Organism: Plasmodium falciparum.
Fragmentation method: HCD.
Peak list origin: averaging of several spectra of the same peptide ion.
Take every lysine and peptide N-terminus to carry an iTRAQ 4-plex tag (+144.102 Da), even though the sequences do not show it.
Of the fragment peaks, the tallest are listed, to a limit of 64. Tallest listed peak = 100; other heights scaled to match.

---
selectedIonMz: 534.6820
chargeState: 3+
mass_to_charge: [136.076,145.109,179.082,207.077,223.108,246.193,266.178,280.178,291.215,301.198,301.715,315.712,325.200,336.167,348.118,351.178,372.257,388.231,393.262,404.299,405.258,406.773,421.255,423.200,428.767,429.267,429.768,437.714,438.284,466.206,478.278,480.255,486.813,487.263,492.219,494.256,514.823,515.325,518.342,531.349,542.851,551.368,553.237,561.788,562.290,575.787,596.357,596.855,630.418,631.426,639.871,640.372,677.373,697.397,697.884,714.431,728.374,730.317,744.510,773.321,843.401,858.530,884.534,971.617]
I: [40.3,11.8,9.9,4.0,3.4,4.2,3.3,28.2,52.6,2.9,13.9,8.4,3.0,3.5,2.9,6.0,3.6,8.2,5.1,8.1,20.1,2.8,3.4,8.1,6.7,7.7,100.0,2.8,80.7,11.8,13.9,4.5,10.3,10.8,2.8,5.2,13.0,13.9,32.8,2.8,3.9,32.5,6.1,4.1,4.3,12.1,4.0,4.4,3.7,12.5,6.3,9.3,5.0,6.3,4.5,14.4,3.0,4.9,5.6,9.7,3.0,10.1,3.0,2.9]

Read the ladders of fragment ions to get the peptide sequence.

Taking the precursor at m/z 534.6820 with its charge of 3+, we get a neutral mass of 1601.024 Da.

From the C-terminus, the y series, with water plus one proton (19.018) as its origin:
y1 291.215: +272.197 = K(+144.10)
y2 405.258: +114.043 = N
y3 518.342: +113.084 = L/I
y4 631.426: +113.084 = L/I
y5 744.510: +113.084 = L/I
Mass difference, last y ion to MH+: 857.52 = a stretch of undetermined residues

With a proton (1.007) as the starting point, the b ladder from the N-terminus reads:
b2 531.349: +530.342 = a gap that may be K(+144.10) + N, after taking off the terminal +144.10 (this step gives no order)
b3 630.418: +99.069 = V
b5 858.530: +228.112 = a gap that may be D + L/I, or E + V, or M + P (this step gives no order)
b6 971.617: +113.087 = L/I

Putting the steps together: {530.342}V{228.112}LLLNK. This is not a full sequence. L stands for leucine or isoleucine, which have the same mass.

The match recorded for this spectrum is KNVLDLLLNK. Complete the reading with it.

[+144.1021]-K[+144.1021]N accounts for the 530.342 gap (calc. 530.342).
LD accounts for the 228.112 gap (calc. 228.111).
Peptide mass: 1601.024 Da (calculated).

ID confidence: very strong
Fragment annotation: cleaved tag = 145.109, b2++ = 266.178, y1 = 291.215, b3++ = 315.712, b4++ = 372.257, y2-NH3 = 388.231, y2 = 405.258, b5-NH3++ = 421.255, b5++ = 429.768, y7++ = 486.813, y3 = 518.342, b2 = 531.349, b7++ = 542.851, b3 = 630.418, y4 = 631.426, y5 = 744.510, b5 = 858.530, b6 = 971.617